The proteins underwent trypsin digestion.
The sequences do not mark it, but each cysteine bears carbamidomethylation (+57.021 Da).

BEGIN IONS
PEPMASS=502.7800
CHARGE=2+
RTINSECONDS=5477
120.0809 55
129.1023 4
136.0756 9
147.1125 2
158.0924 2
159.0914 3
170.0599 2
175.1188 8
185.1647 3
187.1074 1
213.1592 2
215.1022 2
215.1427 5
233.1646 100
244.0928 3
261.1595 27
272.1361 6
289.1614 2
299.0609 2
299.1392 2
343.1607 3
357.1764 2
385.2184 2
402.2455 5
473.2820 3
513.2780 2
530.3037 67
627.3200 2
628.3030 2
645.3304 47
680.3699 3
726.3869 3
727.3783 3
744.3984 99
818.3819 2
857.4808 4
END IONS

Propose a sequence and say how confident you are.
FIVDGALNR (high)

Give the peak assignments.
[(120.0809, "imm F"), (158.0924, "y1-17"), (175.1188, "y1"), (185.1647, "int. IV-28"), (187.1074, "int. VD-28"), (213.1592, "int. IV"), (215.1022, "int. VD"), (233.1646, "a2"), (244.0928, "int. DGA"), (261.1595, "b2"), (272.1361, "y2-17"), (289.1614, "y2"), (343.1607, "int. VDGA"), (357.1764, "int. DGAL"), (385.2184, "y3-17"), (402.2455, "y3"), (473.2820, "y4"), (513.2780, "y5-17"), (530.3037, "y5"), (627.3200, "y6-18"), (628.3030, "y6-17"), (645.3304, "y6"), (726.3869, "y7-18"), (727.3783, "y7-17"), (744.3984, "y7"), (857.4808, "y8")]

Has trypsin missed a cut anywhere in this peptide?
Missed sites: 0.

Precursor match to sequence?
Computed m/z 502.7798, giving +0.4 ppm error.

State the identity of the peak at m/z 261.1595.
mz=261.1595; ion=b2; description=the first 2 residues (FI), charge 1+

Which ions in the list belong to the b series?
b2.